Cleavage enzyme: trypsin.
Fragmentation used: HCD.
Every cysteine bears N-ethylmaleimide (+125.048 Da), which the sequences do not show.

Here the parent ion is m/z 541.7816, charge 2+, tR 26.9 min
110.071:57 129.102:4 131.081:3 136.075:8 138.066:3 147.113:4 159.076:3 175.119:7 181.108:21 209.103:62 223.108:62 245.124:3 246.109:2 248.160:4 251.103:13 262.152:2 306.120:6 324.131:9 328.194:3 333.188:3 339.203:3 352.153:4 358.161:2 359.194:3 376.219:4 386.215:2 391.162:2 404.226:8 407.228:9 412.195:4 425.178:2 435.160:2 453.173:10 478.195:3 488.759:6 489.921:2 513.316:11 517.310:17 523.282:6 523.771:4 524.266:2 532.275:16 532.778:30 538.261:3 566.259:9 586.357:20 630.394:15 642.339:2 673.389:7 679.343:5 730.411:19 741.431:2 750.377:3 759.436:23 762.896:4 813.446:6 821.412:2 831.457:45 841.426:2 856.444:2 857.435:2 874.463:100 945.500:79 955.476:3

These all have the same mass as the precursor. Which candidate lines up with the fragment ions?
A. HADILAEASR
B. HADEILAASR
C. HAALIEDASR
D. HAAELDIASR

Candidate B, HADEILAASR. b and y ions matched in the spectrum: 10 for A, 16 for B, 8 for C and 8 for D.

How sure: 99%
Peak labels: 175.119 (y1); 262.152 (y2); 333.188 (y3); 404.226 (y4); 517.310 (y5); 630.394 (y6); 759.436 (y7); 874.463 (y8); 945.500 (y9); 209.103 (b2); 324.131 (b3); 453.173 (b4); 566.259 (b5); 679.343 (b6); 750.377 (b7); 821.412 (b8); 245.124 (y2-NH3); 386.215 (y4-H2O); 741.431 (y7-H2O); 857.435 (y8-NH3); 306.120 (b3-H2O); 435.160 (b4-H2O); 181.108 (a2); 425.178 (a4); 538.261 (a5); 532.778 (precursor-H2O++); 131.081 (AS-CO internal); 159.076 (AS internal); 358.161 (DEI internal); 110.071 (immonium H)